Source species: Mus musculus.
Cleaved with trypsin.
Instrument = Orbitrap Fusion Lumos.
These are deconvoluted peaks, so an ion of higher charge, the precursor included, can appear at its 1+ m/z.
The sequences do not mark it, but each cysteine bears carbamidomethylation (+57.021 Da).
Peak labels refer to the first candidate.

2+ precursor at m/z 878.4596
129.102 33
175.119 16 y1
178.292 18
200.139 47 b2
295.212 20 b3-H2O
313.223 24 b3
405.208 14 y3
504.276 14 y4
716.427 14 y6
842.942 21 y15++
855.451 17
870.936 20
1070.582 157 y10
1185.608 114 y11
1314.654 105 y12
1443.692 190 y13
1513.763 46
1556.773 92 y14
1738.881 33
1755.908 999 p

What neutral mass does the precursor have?
1754.905 Da, from (m/z − 1.00728) × 2.

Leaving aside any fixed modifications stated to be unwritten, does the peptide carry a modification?
Yes: formylation on S6.

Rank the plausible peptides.
AKIEES[Formyl]PGAELVVTER (0.90)

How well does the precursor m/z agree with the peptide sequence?
Theory gives m/z 878.4598; the error is then -0.2 ppm.

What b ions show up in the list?
b2 and b3.

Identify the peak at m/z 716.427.
The ion y6 gives the peak at m/z 716.427; it corresponds to the last 6 residues (LVVTER), charge 1+.

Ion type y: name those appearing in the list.
y1, y3, y4, y6, y10, y11, y12, y13, y14 and y15.